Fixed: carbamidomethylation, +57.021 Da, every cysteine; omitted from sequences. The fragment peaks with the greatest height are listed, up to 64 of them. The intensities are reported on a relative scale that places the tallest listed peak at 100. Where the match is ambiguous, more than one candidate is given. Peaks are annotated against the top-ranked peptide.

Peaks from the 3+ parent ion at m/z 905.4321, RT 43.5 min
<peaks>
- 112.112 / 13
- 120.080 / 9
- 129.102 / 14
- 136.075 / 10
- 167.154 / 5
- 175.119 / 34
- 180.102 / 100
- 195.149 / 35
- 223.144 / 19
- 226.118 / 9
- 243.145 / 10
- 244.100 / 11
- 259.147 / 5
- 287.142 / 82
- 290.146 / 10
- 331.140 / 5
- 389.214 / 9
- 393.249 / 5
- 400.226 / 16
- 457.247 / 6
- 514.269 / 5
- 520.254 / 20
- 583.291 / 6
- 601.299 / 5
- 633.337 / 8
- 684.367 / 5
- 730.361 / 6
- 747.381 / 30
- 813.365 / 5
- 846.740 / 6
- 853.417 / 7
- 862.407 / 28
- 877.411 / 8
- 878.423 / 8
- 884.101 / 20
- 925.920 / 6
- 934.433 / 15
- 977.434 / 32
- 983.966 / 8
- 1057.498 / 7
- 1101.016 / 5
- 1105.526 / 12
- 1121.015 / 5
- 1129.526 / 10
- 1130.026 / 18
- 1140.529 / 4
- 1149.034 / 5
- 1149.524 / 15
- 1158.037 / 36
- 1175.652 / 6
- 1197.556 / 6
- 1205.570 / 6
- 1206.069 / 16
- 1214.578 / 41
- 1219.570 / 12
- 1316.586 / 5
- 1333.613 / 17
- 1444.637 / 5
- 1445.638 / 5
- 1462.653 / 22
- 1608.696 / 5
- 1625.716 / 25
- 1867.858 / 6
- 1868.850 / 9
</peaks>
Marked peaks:
y1 +R: 175.12
y2 +D: 290.15
y3 +V: 389.21
y4 +M: 520.25
y5 +I: 633.34
y6 +N: 747.38
y7 +D: 862.41
y8 +D: 977.43
y9 +K: 1105.53
y10 +N: 1219.57
y11 +N: 1333.61
y12 +E: 1462.65
y13 +Y: 1625.72
y13++: 813.37
y14++ +K: 877.41
y15 +N: 1867.86
y15++: 934.43
y16++ +V: 983.97
y17++ +F: 1057.50
y18++ +S: 1101.02
y19++ +G: 1129.53
y20++ +G: 1158.04
y21++ +L: 1214.58
b2 +(ac)-IM: 287.14
b3 +L: 400.23
b4 +G: 457.25
b5 +G: 514.27
b6 +S: 601.30
y11-NH3: 1316.59
y12-H2O: 1444.64
y12-NH3: 1445.64
y13-NH3: 1608.70
y15-NH3++: 925.92
y19-NH3++: 1121.02
y20-H2O++: 1149.03
y20-NH3++: 1149.52
y21-H2O++: 1205.57
y21-NH3++: 1206.07
b6-H2O: 583.29
b7-H2O: 730.36
a2: 259.15
internal NK: 243.15
F immonium: 120.08
Y immonium: 136.08
y19++ isotope: 1130.03
y15 isotope: 1868.85
Best hit: (ac)-IMLGGSFVNKYENNKDDNIMVDR
Confidence: 90%
Precursor error: -3.5 ppm
Backbone bonds with an ion: 21 of 22
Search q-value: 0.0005
Order taken from the database: I1-M2

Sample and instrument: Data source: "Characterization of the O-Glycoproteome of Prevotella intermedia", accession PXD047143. Origin (species): Prevotella intermedia ATCC 25611 = DSM 20706. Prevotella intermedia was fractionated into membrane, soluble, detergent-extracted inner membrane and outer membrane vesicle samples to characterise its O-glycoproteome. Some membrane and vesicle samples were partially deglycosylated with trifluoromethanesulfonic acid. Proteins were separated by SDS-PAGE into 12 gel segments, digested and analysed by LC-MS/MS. Sample conditions: strain: ATCC 25611. Proteins were proteolysed with trypsin. Analysis was carried out on Orbitrap Fusion Lumos.